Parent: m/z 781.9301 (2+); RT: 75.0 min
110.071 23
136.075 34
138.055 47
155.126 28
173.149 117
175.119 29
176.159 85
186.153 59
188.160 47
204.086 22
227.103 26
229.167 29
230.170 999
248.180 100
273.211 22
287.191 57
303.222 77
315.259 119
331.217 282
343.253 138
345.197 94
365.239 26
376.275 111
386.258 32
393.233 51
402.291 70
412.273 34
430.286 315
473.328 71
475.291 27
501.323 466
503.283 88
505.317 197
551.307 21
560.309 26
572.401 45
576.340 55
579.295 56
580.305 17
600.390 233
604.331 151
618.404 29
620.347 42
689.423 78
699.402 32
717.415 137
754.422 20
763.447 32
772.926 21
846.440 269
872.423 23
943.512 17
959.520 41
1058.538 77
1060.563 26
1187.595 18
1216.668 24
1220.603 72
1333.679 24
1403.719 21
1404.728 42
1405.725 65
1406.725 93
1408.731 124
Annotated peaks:
* 230.17 = whole tag
* 315.26 = a1
* 343.25 = b1
* 376.28 = y1
* 475.29 = a2
* 503.28 = b2
* 505.32 = y2
* 576.34 = a3
* 604.33 = b3
* 620.35 = y3
* 689.42 = a4
* 699.40 = b4-H2O
* 717.42 = b4
* 772.93 = precursor-H2O++
* 846.44 = y5
* 943.51 = b6
* 959.52 = y6
* 1058.54 = b7
* 1060.56 = y7
* 1220.60 = y8
Putative IDs:
- (tmt)-IC(cam)TLPEDEK(tmt) - almost certain, 99%
Elemental formula: C62[13C]8H117N13[15N]2O22S
Calculated monoisotopic mass: 1561.8427 Da
Error: +1.9 ppm
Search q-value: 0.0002
Taxon: Equus caballus
Termini: one end was not made by the enzyme
Residues whose order the peaks leave open: P5-E6

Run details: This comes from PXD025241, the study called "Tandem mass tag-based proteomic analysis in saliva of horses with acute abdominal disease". Sample: Equus caballus. Sample conditions: material: saliva; mixed conditions: acute abdominal disease and healthy horses with pooled internal standard. Digestion protease: trypsin. The instrument used was Q Exactive Plus.